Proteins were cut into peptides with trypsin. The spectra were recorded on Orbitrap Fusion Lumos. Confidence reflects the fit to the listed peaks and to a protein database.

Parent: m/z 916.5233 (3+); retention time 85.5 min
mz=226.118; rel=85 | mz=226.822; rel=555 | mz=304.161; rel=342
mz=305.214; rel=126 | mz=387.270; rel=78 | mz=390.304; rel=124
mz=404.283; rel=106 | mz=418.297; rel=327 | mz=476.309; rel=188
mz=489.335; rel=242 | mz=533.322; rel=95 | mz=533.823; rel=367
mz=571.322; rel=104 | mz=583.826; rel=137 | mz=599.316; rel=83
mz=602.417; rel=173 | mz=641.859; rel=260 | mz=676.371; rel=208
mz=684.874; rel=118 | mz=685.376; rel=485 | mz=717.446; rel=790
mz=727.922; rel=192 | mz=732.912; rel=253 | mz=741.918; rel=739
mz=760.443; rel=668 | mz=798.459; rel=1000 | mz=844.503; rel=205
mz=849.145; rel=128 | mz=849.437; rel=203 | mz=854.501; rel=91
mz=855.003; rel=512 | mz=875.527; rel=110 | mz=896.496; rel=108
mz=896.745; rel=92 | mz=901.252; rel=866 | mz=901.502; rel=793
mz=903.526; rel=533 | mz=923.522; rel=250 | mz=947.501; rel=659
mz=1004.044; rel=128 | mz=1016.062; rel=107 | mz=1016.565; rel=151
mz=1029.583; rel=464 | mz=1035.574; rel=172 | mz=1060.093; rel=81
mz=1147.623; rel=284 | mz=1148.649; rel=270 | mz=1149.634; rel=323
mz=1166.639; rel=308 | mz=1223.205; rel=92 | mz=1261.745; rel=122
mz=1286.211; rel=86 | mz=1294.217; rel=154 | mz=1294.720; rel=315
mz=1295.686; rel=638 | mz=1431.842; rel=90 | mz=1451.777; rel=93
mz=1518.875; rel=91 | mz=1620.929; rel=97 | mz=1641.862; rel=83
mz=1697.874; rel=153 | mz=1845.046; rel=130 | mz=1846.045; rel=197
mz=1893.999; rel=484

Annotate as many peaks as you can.
  304.161 y2
  1035.574 y6
  1148.649 y7
  1261.745 y8
  1431.842 y10
  1518.875 y11
  1845.046 y14
  1016.062 y15^2
  418.297 b1
  489.335 b2
  602.417 b3
  717.446 b4
  903.526 b5
  390.304 a1
  875.527 a5
  305.214 whole tag
  1016.565 y15^2 isotope
  1846.045 y14 isotope

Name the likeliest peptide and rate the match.
(tmtpro)-IAIDWPQTSGLILSPK(tmtpro)DER (99%)

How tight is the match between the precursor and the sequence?
Theory gives m/z 916.5244; the error is then -1.2 ppm.

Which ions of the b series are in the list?
b1, b2, b3, b4 and b5.

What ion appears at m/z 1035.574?
m/z 1035.574 corresponds to y6, i.e. the last 6 residues (SPKDER), charge 1+.